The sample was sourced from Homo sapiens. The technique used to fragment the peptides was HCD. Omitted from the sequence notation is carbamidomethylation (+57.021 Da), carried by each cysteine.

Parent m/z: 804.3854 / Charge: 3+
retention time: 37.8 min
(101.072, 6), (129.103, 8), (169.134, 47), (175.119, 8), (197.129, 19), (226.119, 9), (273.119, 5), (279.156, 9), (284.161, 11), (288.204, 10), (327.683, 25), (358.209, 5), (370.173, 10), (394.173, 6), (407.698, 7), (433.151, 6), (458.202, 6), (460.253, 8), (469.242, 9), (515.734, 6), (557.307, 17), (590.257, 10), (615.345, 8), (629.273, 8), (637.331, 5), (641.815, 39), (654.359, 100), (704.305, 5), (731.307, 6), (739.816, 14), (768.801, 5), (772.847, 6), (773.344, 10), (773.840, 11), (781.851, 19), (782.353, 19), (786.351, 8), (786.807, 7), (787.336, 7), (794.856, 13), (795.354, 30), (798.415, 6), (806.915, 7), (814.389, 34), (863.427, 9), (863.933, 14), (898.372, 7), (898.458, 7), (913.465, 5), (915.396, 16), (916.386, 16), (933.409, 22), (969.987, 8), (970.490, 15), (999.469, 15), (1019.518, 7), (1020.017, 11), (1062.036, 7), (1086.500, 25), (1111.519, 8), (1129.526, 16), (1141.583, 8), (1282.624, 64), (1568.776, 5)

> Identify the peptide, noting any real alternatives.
{"SGPQGYNTQPVPVSGQCPPPSTR": "99%"}

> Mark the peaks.
mz,ion
654.359,y6
1282.624,y12
169.134,internal-PV-CO
641.815,y12++
814.389,y7
327.683,y6++
1086.500,y10
933.409,b9
197.129,internal-PV
557.307,y5
1129.526,b11
915.396,b9-H2O
916.386,b9-NH3
999.469,y9
284.161,internal-PVS
590.257,b6
370.173,b4
279.156,y5++
226.119,internal-PQ
469.242,internal-PVSGQ
1111.519,b11-H2O
629.273,internal-PVSGQC
175.119,y1
460.253,y4
787.336,b8-H2O
407.698,y7++
101.072,imm Q
433.151,internal-SGQC
704.305,b7
273.119,internal-SGQ
637.331,y6-NH3

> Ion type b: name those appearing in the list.
b4, b6, b7, b9 and b11.

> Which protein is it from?
Lipoma-preferred partner (LPP, Q93052), residues 246 to 268.

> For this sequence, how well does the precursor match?
The calculated value is m/z 804.3851, and the resulting error is +0.3 ppm.

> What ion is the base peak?
m/z 654.359 is y6: the last 6 residues (PPPSTR), charge 1+.